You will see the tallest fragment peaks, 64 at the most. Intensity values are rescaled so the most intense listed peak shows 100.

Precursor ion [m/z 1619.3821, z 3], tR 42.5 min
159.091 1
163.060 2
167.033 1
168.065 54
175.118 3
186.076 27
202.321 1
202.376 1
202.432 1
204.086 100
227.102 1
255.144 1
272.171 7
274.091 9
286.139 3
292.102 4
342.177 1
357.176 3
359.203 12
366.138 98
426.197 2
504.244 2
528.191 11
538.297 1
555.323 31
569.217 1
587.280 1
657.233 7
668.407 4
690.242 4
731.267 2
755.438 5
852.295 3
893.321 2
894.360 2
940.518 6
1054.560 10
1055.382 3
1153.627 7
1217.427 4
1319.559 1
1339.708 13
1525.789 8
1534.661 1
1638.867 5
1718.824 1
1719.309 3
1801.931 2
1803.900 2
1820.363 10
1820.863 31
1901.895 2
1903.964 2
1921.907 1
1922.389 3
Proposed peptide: DAVAFTC[Carbamidomethyl]EPEAQNTTYLWWVNGQSLPVSPR with an N-glycan of about 1420 Da, composition not settled
Confidence: fairly confident
Measured neutral mass: 4855.124 Da
Peak labels: immonium W = 159.091, HexNAc-2H2O oxonium = 168.065, y1 = 175.118, HexNAc-H2O oxonium = 186.076, HexNAc oxonium = 204.086, int(EP) = 227.102, y2-NH3 = 255.144, y2 = 272.171, b3 = 286.139, y3-NH3 = 342.177, b4 = 357.176, y3 = 359.203, HexHexNAc oxonium = 366.138, int(PEAQ) = 426.197, b5 = 504.244, Hex2HexNAc oxonium = 528.191, y5-NH3 = 538.297, y5 = 555.323, b6-H2O = 587.280, y6 = 668.407, y7 = 755.438, b8 = 894.360, y9 = 940.518, y10 = 1054.560, y11 = 1153.627, b12 = 1319.559, y12 = 1339.708, y13 = 1525.789, y14 = 1638.867, Y0++ = 1718.824, y15 = 1801.931, Y1++ = 1820.363, Y1++ isotope = 1820.863, Y2++ = 1921.907

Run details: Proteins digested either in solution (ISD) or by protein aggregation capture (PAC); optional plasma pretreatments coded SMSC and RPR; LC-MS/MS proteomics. Proteolytic enzyme: trypsin. Fragmentation: HCD.